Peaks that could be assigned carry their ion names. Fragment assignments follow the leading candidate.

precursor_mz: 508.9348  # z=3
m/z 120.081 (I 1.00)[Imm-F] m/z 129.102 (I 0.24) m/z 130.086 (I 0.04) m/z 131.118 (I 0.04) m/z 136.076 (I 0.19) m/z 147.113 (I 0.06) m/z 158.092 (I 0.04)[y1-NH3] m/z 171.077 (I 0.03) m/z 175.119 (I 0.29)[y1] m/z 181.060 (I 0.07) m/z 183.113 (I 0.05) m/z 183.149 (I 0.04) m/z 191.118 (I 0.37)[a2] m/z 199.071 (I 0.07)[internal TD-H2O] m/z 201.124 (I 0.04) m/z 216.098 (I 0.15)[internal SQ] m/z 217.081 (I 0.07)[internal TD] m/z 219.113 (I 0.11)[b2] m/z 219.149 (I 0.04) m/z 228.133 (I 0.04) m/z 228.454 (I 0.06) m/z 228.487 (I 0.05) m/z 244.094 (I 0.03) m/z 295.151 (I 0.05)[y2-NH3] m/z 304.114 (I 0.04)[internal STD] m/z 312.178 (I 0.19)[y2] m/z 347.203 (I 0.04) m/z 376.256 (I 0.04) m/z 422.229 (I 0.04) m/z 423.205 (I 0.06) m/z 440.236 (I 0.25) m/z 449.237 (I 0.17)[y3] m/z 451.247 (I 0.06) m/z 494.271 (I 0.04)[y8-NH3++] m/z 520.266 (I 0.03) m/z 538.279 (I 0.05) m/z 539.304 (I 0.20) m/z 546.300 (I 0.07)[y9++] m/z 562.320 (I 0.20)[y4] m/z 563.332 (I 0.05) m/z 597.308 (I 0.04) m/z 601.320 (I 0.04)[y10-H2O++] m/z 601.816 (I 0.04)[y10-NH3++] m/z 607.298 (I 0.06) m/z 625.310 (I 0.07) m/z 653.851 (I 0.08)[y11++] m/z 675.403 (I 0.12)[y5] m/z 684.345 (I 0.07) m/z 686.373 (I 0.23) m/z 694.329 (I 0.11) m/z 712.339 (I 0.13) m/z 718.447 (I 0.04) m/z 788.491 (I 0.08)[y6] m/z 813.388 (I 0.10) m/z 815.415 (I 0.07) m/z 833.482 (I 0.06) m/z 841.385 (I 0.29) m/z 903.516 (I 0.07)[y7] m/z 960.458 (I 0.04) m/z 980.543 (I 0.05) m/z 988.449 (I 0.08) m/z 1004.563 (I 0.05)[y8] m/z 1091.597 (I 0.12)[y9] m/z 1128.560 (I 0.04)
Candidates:
1. AFSQSTDLIIHHR (prob. 0.99)
Formula: C67H105N21O20 | Mass error: -1.2 ppm | Intensity explained: 51% | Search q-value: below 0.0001 | Taxon: Homo sapiens | Measured neutral mass: 1523.783 Da | Order not fixed by the main ion series: A1-F2, S3-Q4

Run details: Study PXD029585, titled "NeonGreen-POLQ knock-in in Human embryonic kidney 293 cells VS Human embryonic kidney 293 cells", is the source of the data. organism=Homo sapiens. Peptides were generated by digestion with trypsin. Instrument = Orbitrap Exploris 480; fragmentation = HCD.